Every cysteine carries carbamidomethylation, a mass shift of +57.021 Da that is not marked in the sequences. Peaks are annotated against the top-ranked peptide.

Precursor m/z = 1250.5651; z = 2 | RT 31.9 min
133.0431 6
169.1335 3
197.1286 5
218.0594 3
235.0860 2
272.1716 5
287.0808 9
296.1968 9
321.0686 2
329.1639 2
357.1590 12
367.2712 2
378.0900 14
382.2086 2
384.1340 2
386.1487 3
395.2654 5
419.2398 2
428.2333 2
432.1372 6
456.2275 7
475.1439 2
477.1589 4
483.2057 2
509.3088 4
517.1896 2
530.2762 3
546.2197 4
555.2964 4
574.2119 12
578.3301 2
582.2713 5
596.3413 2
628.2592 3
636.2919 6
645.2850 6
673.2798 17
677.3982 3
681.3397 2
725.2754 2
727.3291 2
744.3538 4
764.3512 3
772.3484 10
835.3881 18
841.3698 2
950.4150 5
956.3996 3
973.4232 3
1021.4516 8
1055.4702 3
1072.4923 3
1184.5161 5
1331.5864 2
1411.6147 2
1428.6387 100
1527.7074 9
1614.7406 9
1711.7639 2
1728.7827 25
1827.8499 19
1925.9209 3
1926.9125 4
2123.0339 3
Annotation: 272.17 [y2 +PR]; 419.24 [y3 +F]; 636.29 [y5 +GC]; 764.35 [y6 +Q]; 835.39 [y7 +A]; 950.42 [y8 +D]; 1021.45 [y9 +A]; 1184.52 [y10 +Y]; 1331.59 [y11 +F]; 1428.64 [y12 +P]; 1527.71 [y13 +V]; 1614.74 [y14 +S]; 1728.78 [y15 +N]; 1827.85 [y16 +V]; 1926.91 [y17 +V]; 2123.03 [y19 +PV]; 218.06 [b2 +GC]; 378.09 [b3 +C]; 475.14 [b4 +P]; 574.21 [b5 +V]; 673.28 [b6 +V]; 772.35 [b7 +V]; 973.42 [b9 +NS]; 1072.49 [b10 +V]; 1411.61 [y12-NH3]; 1711.76 [y15-NH3]; 956.40 [b9-NH3]; 1055.47 [b10-NH3]; 546.22 [a5]; 645.29 [a6]; 744.35 [a7]; 169.13 [int. PV-CO]; 197.13 [int. PV]; 296.20 [int. PVV]; 321.07 [int. CC]; 357.16 [int. CPV]; 395.27 [int. PVVV]; 456.23 [int. CPVV]; 509.31 [int. PVVVN]; 517.19 [int. CCPV]; 596.34 [int. PVVVNS]; 133.04 [immonium C(cam)]
Possible sequences:
- GCCPVVVNSVPFYADAQGCFPR, near certain
Modifications: only the fixed ones
Calculated mass: 2499.1134 Da
Precursor mass error: +0.9 ppm
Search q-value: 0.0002
Protein's organism: Acanthamoeba castellanii
Neutral mass: 2499.116 Da
Order taken from the database: G1-C2, G18-C19, P21-R22

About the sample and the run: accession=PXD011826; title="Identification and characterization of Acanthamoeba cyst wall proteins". Species of origin: Acanthamoeba castellanii str. Neff. Experimental condition: strain: Neff; material: purified mature cyst walls. Cleaved with trypsin.